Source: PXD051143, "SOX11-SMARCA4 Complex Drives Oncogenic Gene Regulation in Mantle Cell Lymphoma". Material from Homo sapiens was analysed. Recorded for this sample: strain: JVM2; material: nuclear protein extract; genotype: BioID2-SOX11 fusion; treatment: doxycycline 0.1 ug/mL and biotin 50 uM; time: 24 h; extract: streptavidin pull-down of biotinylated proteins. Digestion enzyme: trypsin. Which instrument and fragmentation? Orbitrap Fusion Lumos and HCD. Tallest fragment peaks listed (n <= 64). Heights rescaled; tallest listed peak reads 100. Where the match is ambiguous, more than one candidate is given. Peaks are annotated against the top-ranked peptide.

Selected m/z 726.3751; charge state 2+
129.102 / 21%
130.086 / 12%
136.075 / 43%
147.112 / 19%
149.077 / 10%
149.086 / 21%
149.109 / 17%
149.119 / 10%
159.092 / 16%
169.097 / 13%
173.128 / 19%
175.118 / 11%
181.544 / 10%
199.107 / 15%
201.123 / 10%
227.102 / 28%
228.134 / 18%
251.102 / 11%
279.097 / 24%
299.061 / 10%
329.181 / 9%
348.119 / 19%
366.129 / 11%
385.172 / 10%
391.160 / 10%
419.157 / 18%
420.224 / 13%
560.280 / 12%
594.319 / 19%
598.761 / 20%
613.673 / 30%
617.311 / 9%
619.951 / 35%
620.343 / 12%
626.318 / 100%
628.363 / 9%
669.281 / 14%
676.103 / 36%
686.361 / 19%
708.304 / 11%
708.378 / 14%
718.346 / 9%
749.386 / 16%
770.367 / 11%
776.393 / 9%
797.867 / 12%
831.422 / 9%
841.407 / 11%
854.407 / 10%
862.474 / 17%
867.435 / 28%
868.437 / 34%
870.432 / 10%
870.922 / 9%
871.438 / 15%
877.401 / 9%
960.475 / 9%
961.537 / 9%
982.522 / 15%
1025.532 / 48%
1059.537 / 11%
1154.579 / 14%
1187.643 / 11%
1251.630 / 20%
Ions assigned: 129.102 -> y1-H2O | 130.086 -> y1-NH3 | 136.075 -> imm(Y) | 147.112 -> y1 | 173.128 -> a2 | 201.123 -> b2 | 594.319 -> y10-CH4SO 2+ | 617.311 -> y10-H2O 2+ | 620.343 -> y5 | 626.318 -> y10 2+ | 749.386 -> y6 | 862.474 -> y7 | 961.537 -> y8-CH4SO | 1025.532 -> y8 | 1154.579 -> y9 | 1251.630 -> y10
Top candidate: SLPEYLENM[Oxidation]VIK
Estimated confidence: 99%
Modified residues: oxidation on M9
Formula: C65H106N14O21S
Precursor error: -1.5 ppm
Share of listed intensity explained: 35%
Bond coverage: 7 of 11
Source protein: THO complex subunit 1 (THOC1, Q96FV9)
Position in protein: 517-528
Precursor neutral mass: 1450.736 Da